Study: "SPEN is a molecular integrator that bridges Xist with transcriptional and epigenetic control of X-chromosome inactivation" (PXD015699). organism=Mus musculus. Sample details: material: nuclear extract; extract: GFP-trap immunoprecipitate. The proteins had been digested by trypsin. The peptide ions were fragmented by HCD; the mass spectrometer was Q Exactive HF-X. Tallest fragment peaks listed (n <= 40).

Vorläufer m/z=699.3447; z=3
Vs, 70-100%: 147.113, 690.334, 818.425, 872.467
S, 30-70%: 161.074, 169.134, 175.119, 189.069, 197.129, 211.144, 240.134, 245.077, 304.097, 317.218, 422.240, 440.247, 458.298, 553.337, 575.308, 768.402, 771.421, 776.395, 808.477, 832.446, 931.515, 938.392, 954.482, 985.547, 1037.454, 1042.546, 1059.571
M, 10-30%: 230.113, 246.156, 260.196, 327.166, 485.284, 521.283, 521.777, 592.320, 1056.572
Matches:
  GMDEKEFTVQIKDEEGLK [almost certain]
Modified residues: none
Chemical formula: C90H146N22O33S
Calculated mass: 2095.0143 Da
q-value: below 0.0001
Protein: Chromodomain-helicase-DNA-binding protein 8 (Chd8, Q09XV5)
Residues: 2247-2264
Measured neutral mass: 2095.012 Da
Order not fixed by the main ion series: G1-M2, E6-T8
Peak labels: 147.113 is y(1), 260.196 is y(2), 317.218 is y(3), 575.308 is y(5), 690.334 is y(6), 818.425 is y(7), 931.515 is y(8), 1059.571 is y(9), 768.402 is y(13)++, 832.446 is y(14)++, 954.482 is y(16)++, 189.069 is b(2), 304.097 is b(3), 938.392 is b(8), 1037.454 is b(9), 1042.546 is y(9)-NH3, 521.283 is y(9)-H2O++, 521.777 is y(9)-NH3++, 161.074 is a(2), 245.077 is internal-DE